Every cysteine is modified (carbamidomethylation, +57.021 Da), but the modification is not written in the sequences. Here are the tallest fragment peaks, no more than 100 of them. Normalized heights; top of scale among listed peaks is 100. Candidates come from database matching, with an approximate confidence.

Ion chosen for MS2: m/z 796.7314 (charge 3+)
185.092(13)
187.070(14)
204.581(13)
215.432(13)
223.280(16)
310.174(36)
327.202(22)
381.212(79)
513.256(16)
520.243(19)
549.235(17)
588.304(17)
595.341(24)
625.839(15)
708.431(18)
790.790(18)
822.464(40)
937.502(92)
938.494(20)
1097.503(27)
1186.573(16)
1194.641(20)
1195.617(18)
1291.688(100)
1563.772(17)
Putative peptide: IGLDYAMFGEPSGIDNITIAYK - 0.90
Formula: C109H166N24O34S
Calculated monoisotopic mass: 2387.1719 Da
Precursor mass error: +0.2 ppm
Backbone bonds with an ion: 8 of 21
From protein: Putative [LysW]-lysine/[LysW]-ornithine hydrolase (lysK, A0A060HLK9)
Protein's organism: Nitrososphaera viennensis
Observed mass: 2387.172 Da
Order taken from the database: I1-E10, S12-I14, T18-I19, Y21-K22
Peak identities:
| m/z | ion |
|---|---|
| 1291.688 | y12 |
| 937.502 | y8 |
| 381.212 | y3 |
| 822.464 | y7 |
| 310.174 | y2 |
| 1097.503 | b10 |
| 595.341 | y5 |
| 1194.641 | y11 |
| 708.431 | y6 |
| 187.070 | internal GE |
| 185.092 | internal PS |

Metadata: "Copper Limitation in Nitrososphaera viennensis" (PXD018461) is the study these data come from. organism=Nitrososphaera viennensis EN76. Conditions of this sample: strain: EN76; material: cells; treatment: copper limitation (TETA chelator); time: 13 days; extract: TRIzol protein extract. The digest was prepared with trypsin. Instrument = Q Exactive Plus. The software merged each recognised isotope cluster into one peak at charge 1.